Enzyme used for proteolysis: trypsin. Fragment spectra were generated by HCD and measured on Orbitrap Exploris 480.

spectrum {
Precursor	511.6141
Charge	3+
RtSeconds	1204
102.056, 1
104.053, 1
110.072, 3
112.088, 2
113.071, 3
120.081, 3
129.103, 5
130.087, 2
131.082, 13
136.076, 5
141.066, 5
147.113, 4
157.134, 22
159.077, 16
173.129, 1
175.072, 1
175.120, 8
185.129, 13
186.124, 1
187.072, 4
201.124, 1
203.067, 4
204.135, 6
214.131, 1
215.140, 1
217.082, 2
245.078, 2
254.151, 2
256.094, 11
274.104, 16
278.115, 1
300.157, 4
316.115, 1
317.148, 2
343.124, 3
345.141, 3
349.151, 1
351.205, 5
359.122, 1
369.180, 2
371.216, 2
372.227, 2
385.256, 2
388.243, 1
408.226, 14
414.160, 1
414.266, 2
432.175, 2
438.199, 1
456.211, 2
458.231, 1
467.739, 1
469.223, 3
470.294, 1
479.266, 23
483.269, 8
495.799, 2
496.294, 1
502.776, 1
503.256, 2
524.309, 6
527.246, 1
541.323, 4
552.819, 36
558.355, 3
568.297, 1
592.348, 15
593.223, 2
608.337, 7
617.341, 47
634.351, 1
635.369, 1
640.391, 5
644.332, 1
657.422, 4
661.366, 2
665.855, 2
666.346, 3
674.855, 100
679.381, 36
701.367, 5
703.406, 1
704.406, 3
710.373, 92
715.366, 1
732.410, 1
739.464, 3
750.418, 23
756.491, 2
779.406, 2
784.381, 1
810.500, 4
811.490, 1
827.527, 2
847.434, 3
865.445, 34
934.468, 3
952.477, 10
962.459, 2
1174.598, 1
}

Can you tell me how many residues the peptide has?
Residue count: 15.

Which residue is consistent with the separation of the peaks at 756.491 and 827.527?
A difference of 71.036 is observed; it matches alanine (A), residue mass 71.037.

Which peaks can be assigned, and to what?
{"102.056": "E immonium", "112.088": "R-17 immonium", "136.076": "Y immonium", "157.134": "a2", "175.120": "y1", "185.129": "b2", "187.072": "internal-AD", "214.131": "internal-GR", "217.082": "internal-DE-28", "245.078": "internal-DE", "278.115": "internal-GGY", "300.157": "b3", "316.115": "internal-ADE", "349.151": "internal-GGYA", "359.122": "internal-DEGG", "371.216": "y3-17", "388.243": "y3", "414.266": "y8^2+", "495.799": "y9^2+", "524.309": "y10^2+", "541.323": "y5-17", "552.819": "y11^2+", "558.355": "y5", "608.337": "y12-18^2+", "617.341": "y12^2+", "640.391": "y6-17", "657.422": "y6", "665.855": "y13-18^2+", "666.346": "y13-17^2+", "674.855": "y13^2+", "701.367": "y14-18^2+", "710.373": "y14^2+", "739.464": "y7-17", "756.491": "y7", "810.500": "y8-17", "827.527": "y8"}

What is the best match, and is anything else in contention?
IADEGGYAVVAVGRR - confident, 99%
Likely co-fragmented peptide: ASDASLAGFGK, charge 2, m/z 512.26; its peaks: y1 147.113, b2 159.077, y2 204.135, b3 274.104, b4 345.141, y3 351.205, y4 408.226, b5 432.175, y5 479.266, y6 592.348, y7 679.381, y8 750.418, y9 865.445, y10 952.477